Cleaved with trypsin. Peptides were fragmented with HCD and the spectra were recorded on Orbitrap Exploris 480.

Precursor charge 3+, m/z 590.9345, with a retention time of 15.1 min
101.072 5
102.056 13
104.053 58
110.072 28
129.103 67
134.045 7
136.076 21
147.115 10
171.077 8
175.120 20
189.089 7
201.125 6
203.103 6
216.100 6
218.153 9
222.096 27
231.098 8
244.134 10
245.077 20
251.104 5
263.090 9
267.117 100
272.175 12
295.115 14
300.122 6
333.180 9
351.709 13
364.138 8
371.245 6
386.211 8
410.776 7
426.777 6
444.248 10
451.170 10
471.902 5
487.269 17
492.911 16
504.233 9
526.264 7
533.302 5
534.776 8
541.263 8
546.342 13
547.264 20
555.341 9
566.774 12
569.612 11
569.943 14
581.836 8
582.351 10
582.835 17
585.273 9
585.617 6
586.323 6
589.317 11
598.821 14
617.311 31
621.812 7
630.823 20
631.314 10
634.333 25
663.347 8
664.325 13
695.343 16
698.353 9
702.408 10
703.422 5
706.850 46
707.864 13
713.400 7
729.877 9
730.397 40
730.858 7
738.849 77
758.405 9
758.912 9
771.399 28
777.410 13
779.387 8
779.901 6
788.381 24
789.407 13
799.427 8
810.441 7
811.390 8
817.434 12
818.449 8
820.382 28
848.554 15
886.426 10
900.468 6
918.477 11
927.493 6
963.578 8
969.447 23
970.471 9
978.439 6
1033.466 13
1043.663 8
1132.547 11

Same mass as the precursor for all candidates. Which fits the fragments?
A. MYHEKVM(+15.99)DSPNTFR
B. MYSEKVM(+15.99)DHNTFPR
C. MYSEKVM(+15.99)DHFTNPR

Candidate C, MYSEKVM(+15.99)DHFTNPR.

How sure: very likely, 90%
Annotated peaks:
267.12 → a2
738.85 → y12(2+)
104.05 → imm(M)
617.31 → y5-17
110.07 → imm(H)
820.38 → y13(2+)
771.40 → y6
634.33 → y5
136.08 → imm(Y)
175.12 → y1
547.26 → y13(3+)
630.82 → y10(2+)
487.27 → y4
695.34 → y11(2+)
295.12 → b2
569.94 → precursor-64(3+) isotope
598.82 → y10-64(2+)
1033.47 → y8
102.06 → imm(E)
566.77 → y9(2+)
272.18 → y2
569.61 → precursor-64(3+)
1132.55 → y9
244.13 → y4(2+)
444.25 → internal SEKV
886.43 → y7
585.27 → precursor-17(3+)
386.21 → y3
811.39 → y13-18(2+)
364.14 → b3-18
621.81 → y10-18(2+)